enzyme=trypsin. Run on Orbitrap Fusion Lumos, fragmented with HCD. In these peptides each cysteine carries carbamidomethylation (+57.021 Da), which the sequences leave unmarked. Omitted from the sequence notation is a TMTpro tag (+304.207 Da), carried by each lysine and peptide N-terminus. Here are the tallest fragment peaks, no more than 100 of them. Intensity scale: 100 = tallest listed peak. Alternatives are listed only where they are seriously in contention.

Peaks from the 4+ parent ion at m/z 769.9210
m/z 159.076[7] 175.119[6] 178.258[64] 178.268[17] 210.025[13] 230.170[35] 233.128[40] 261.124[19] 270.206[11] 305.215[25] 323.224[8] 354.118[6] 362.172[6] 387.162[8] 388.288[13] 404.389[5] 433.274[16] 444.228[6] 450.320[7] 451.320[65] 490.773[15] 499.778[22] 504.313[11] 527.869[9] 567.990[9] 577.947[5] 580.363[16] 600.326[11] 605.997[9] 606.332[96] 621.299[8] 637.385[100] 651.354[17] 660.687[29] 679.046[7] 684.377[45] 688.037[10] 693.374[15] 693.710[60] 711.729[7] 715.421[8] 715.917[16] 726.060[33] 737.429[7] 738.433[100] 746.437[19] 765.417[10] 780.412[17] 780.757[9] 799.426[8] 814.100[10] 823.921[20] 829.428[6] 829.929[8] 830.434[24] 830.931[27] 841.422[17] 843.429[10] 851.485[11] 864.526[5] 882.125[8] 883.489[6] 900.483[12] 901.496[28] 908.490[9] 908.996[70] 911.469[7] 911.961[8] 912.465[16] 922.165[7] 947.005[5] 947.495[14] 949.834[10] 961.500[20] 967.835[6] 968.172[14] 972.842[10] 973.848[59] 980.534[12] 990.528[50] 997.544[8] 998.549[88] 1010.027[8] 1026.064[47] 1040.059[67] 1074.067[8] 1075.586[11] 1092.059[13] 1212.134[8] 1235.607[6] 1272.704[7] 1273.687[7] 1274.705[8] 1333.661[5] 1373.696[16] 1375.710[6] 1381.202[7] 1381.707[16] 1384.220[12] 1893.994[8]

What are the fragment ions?
  159.076 int(TG)
  233.128 int(PY-CO)
  261.124 int(PY)
  305.215 cleaved tag
  362.172 int(PYT)
  387.162 int(DRD)
  433.274 b1
  451.320 y1
  490.773 y6-H2O++
  499.778 y6++
  504.313 b2
  567.990 b9+++
  580.363 y2
  606.332 b10+++
  637.385 y3
  660.687 b11+++
  693.710 b12+++
  715.917 b7++
  726.060 b13+++
  738.433 y4
  746.437 b4
  765.417 prec-H2O++++
  780.412 b14+++
  814.100 b15+++
  823.921 y11++
  851.485 b9++
  883.489 b5
  900.483 b10-NH3++
  901.496 y5
  908.996 b10++
  980.534 y6-H2O
  990.528 b11++
  998.549 y6
  1040.059 b12++
  1212.134 b15-NH3++
  1375.710 y9

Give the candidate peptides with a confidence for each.
  QALEHKDRDDYVPYTGEK: very high, 99%

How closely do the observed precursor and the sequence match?
Calculated m/z 769.9185 implies an error of +3.3 ppm.

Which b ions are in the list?
b1, b2, b4, b5, b7, b9, b10, b11, b12, b13, b14 and b15.

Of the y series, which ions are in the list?
y1, y2, y3, y4, y5, y6, y9 and y11.

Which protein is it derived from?
Tropomodulin-3 (Tmod3, Q9JHJ0), residues 76 to 93.